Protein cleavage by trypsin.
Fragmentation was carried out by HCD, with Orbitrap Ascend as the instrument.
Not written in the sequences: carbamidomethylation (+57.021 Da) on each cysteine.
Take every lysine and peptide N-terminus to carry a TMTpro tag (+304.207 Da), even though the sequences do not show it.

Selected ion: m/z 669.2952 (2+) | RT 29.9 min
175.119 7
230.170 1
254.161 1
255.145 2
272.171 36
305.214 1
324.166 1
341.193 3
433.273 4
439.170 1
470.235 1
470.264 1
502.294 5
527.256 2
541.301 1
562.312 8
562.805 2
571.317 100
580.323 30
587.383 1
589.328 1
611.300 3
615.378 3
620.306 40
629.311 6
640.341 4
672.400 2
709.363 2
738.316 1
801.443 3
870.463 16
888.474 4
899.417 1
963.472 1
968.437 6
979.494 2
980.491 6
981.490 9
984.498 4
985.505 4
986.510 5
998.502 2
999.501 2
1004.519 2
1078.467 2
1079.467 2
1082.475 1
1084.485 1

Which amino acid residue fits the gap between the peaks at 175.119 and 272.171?
A difference of 97.052 is observed; it matches proline (P), residue mass 97.053.

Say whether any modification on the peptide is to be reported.
Reportable modification: yes; phosphorylation on S2 and phosphorylation on S6.

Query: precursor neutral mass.
1336.576 Da, the result of (m/z minus 1.00728) times 2.

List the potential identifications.
QS[Phospho]LGES[Phospho]PR (secure, 99%)

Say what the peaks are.
* 620.306 = precursor-H3PO4(2+)
* 272.171 = y2
* 175.119 = y1
* 968.437 = b6-H3PO4
* 502.294 = b2-H3PO4
* 433.273 = b1
* 640.341 = y6-H3PO4
* 615.378 = b3-H3PO4
* 801.443 = b5-H3PO4
* 341.193 = y3-H3PO4
* 672.400 = b4-H3PO4
* 527.256 = y5-H3PO4
* 255.145 = y2-NH3
* 899.417 = b5
* 439.170 = y3
* 254.161 = y2-H2O
* 738.316 = y6
* 470.235 = y4-H3PO4
* 305.214 = whole tag

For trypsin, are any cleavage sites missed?
Zero.

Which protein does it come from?
Actin-binding LIM protein 1 (ABLIM1, O14639), residues 421 to 428.

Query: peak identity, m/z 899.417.
The signal at m/z 899.417 is annotated b5: the first 5 residues (QSLGE), charge 1+.